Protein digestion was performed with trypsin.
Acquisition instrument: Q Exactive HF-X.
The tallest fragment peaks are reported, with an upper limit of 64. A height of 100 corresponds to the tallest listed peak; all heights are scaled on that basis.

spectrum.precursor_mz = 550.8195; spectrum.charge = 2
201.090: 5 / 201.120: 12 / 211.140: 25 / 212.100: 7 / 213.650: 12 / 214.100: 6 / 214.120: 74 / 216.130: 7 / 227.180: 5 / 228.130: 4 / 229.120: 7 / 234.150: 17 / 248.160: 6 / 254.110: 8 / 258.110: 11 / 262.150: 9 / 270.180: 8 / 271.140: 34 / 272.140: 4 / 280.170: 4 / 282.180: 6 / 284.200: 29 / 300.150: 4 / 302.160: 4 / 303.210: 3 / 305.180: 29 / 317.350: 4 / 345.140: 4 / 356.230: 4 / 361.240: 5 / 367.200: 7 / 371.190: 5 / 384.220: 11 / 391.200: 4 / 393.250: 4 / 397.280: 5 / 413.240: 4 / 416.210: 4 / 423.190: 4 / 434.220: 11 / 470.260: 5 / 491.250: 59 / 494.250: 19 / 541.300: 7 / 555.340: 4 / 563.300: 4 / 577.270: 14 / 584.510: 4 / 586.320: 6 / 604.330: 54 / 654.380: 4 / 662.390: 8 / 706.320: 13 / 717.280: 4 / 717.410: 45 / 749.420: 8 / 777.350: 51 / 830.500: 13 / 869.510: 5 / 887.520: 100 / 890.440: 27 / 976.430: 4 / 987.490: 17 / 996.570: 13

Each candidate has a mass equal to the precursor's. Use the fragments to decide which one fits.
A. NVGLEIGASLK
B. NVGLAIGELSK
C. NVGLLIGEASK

Select C (NVGLLIGEASK).

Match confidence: 0.99
Fragment matches: b2 = 214.120; y2-H2O = 216.130; b3-NH3 = 254.110; int(GEA) = 258.110; int(VGL) = 270.180; b3 = 271.140; y3 = 305.180; int(GEAS) = 345.140; a4 = 356.230; b4-NH3 = 367.200; int(IGEA) = 371.190; b4 = 384.220; int(GLLI) = 397.280; int(LIGE) = 413.240; y4-H2O = 416.210; y4 = 434.220; y5 = 491.250; y6-H2O = 586.320; y6 = 604.330; y7 = 717.410; y8 = 830.500; y9-H2O = 869.510; y9 = 887.520